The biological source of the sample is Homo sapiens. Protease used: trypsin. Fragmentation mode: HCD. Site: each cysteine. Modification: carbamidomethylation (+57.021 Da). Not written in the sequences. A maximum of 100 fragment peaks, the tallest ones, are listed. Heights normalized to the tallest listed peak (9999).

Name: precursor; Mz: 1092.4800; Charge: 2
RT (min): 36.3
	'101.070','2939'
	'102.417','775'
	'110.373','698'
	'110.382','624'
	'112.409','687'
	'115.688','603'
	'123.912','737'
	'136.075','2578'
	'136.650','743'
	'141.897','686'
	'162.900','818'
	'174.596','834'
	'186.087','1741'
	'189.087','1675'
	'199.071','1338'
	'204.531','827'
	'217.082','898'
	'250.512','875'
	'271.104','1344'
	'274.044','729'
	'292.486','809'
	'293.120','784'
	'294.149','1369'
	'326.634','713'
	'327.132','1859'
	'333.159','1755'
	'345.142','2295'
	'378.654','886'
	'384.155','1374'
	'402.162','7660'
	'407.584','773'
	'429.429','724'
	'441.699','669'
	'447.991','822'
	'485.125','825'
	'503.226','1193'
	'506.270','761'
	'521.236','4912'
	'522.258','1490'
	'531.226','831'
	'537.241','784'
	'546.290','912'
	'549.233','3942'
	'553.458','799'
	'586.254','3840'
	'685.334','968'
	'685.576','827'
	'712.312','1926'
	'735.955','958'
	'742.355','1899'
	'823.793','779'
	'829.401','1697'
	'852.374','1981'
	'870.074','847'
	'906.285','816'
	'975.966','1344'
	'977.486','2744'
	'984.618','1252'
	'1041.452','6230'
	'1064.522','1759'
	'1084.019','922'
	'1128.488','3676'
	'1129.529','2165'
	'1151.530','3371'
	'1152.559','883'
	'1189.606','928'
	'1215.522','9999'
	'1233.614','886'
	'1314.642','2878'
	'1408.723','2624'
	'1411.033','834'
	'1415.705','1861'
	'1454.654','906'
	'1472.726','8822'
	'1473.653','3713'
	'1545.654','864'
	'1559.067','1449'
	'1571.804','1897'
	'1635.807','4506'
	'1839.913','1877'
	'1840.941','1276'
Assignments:
101.070	immonium Q
136.075	immonium Y
189.087	a2
199.071	b2-H2O
217.082	b2
294.149	y2
327.132	b3-H2O
333.159	int(QGF)
345.142	b3
384.155	b4-H2O
402.162	b4
521.236	a5
522.258	y4-CH4SO
531.226	b5-H2O
549.233	b5
586.254	y4
685.334	y5
742.355	y6
1041.452	y9
1128.488	y10
1151.530	y11-CH4SO
1215.522	y11
1454.654	y14-H2O
Rank 1: DTQGFYGTVSSPDSGVYEM[+15.9949]K (99%)
Chemical formula: C94H138N22O36S
Error: +4.1 ppm
Bonds covered: 11 of 19
From protein: Protein mono-ADP-ribosyltransferase PARP14 (PARP14, Q460N5)
Position in protein: 1204-1223
Protein's organism: Homo sapiens
Order not fixed by the main ion series: D1-T2, Y6-V9, P12-S14, Y17-E18, M19-K20